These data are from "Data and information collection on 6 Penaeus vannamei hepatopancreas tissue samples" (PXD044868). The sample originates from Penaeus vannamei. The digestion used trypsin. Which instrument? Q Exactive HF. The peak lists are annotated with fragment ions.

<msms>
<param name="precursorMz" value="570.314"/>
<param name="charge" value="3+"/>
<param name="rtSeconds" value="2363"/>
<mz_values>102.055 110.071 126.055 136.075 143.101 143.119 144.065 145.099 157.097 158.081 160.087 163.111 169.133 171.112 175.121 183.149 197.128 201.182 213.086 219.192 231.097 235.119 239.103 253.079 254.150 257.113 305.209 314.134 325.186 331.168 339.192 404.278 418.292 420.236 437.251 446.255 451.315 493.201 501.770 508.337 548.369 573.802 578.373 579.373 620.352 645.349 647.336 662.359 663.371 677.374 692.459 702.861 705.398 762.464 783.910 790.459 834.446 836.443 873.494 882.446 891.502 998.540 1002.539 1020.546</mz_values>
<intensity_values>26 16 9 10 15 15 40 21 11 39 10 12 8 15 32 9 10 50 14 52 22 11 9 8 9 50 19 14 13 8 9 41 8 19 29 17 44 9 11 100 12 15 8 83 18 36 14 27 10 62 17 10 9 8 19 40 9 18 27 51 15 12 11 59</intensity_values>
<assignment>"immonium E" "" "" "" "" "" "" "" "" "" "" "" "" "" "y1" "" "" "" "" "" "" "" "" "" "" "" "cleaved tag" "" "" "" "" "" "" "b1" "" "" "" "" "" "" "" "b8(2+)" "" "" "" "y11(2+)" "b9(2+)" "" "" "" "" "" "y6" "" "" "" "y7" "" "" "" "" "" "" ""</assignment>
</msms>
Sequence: [iTRAQ8plex]-DALRDEAAFLQR
Certainty: highly likely, 90%
Lower-ranked matches: nothing close
Mods: an iTRAQ 8-plex tag on the N-terminus; Molecular formula: C67[13C]7H121N22[15N]O23; Calculated mass: 1707.9211 Da; Backbone bonds with an ion: 6 of 11; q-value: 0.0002; Protein: dynamin GTPase (C7M84_010850, A0A423T315); Residues: 589-600; Organism: Penaeus vannamei; Precursor neutral mass: 1707.920 Da; Residues whose order the peaks leave open: A2-D5, L10-Q11